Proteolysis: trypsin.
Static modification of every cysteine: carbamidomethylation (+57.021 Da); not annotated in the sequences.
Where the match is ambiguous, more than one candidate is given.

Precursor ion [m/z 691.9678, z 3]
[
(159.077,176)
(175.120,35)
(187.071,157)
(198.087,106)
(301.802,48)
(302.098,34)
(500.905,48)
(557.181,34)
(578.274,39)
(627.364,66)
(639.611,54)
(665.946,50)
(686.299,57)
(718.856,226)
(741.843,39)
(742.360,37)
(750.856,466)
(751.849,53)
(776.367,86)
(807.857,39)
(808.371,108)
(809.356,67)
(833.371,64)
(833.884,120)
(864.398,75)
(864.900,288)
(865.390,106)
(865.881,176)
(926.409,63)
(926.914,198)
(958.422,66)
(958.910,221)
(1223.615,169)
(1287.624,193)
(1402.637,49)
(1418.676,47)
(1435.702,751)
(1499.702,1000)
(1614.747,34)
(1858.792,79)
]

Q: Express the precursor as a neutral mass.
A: A neutral mass of 2072.882 Da follows from (m/z − 1.00728) × 3.

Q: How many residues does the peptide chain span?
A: It contains 19 residues.

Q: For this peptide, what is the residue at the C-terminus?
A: That is arginine (R).

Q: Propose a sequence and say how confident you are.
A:
#1 GTGEDDPDTSRHDIM[Oxidation]AQGR | 99%

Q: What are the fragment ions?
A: y13 at 1499.702; y13-CH4SO at 1435.702; y11 at 1287.624; b2 at 159.077; y15++ at 865.390; b3-H2O at 198.087; y16 at 1858.792; y17++ at 958.422; y8-NH3 at 926.409; p-NH3+++ at 686.299; y12 at 1402.637; y13-NH3++ at 741.843; y5 at 578.274; y14++ at 807.857; y1 at 175.120; y14 at 1614.747; internal-GED at 302.098; b6-H2O at 557.181

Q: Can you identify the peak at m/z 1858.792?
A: Identity of m/z 1858.792: y16 - the last 16 residues (EDDPDTSRHDIMAQGR), charge 1+.

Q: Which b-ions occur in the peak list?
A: b2.

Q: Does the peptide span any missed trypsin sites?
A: Missed cleavages: 1; C-terminal to R11.

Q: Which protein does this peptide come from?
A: UDP-N-acetylglucosamine diphosphorylase (SMACR_12608, A0A8S9A7S6), residues 424 to 442.